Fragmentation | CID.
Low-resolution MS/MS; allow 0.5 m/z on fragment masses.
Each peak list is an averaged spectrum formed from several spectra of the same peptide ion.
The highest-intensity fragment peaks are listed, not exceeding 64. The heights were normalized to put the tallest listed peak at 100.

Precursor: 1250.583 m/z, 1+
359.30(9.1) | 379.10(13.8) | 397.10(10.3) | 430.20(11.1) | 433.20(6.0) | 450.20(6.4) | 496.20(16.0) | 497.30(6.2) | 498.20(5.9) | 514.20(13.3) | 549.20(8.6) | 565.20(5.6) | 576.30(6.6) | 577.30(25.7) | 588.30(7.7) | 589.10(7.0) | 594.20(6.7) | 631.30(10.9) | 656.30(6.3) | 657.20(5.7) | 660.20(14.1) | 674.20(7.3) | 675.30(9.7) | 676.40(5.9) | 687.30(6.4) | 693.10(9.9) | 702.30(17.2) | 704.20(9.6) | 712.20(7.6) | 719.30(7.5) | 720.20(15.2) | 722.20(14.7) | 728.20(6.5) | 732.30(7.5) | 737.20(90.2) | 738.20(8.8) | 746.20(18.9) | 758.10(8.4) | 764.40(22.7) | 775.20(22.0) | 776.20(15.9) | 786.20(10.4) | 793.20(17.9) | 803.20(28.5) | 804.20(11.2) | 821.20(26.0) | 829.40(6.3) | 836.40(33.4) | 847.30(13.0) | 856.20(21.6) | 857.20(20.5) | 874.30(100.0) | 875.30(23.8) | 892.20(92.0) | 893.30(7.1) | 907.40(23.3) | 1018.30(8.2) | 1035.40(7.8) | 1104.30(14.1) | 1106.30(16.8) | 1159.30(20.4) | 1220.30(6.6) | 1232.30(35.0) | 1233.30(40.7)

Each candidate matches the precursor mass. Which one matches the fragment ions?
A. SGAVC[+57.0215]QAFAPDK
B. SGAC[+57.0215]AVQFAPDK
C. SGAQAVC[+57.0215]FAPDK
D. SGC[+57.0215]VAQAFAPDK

Choice C (SGAQAVC[+57.0215]FAPDK). Looking at matched b and y ions, we get 10 for A, 11 for B, 13 for C and 10 for D.

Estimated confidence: 99%
Matched peaks:
430.20 → y4
577.30 → y5 +F
737.20 → y6 +C[+57.0215]
836.40 → y7 +V
907.40 → y8 +A
1035.40 → y9 +Q
1106.30 → y10 +A
514.20 → b6
821.20 → b8 +C[+57.0215]F
892.20 → b9 +A
1104.30 → b11 +PD
496.20 → b6-18
803.20 → b8-18
874.30 → b9-18
793.20 → a8
1232.30 → precursor-18
1233.30 → precursor-17
497.30 → b6-18 isotope
738.20 → y6 isotope
804.20 → b8-18 isotope
875.30 → b9-18 isotope
893.30 → b9 isotope